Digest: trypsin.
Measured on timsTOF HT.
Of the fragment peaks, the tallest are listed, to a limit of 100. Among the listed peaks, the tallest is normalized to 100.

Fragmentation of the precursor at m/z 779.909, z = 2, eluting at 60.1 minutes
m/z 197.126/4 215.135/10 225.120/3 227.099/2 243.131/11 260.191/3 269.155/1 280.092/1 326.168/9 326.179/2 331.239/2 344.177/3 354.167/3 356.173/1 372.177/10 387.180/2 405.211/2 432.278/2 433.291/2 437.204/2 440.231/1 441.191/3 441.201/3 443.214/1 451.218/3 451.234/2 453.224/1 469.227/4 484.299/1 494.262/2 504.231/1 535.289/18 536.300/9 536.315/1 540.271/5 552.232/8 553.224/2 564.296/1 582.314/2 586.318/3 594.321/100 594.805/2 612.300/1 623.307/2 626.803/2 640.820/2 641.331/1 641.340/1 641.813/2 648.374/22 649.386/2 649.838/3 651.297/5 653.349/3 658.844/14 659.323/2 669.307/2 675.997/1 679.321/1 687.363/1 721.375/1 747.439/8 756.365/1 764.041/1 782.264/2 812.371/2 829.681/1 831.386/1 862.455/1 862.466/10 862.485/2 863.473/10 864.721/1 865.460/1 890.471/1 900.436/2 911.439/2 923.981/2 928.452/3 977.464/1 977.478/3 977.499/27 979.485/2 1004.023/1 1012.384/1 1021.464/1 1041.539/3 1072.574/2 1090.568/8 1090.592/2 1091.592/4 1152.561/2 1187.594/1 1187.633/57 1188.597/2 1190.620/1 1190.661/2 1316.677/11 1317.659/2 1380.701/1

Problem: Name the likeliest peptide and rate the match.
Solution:
1) ELEPLDDVICTAIK, near certain

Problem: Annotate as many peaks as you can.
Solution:
594.321  y11++
1187.633  y11
977.499  y9
648.374  y6
535.289  y5
658.844  y12++
243.131  b2
1316.677  y12
863.473  y8 iso1
862.466  y8
372.177  b3
215.135  a2
747.439  y7
540.271  PLDDV internal
469.227  b4
653.349  PLDDVI internal
354.167  b3-H2O
451.218  b4-H2O
649.838  y12-H2O++
441.201  PLDD internal
225.120  b2-H2O
344.177  a3
911.439  b8
432.278  y4
1090.592  y10
812.371  b7
582.314  b5
1072.574  y10-H2O
331.239  y3
564.296  b5-H2O
679.321  b6-H2O
443.214  LDDV internal

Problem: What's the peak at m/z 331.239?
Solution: The ion observed at m/z 331.239 is y3. It represents the last 3 residues (AIK), charge 1+.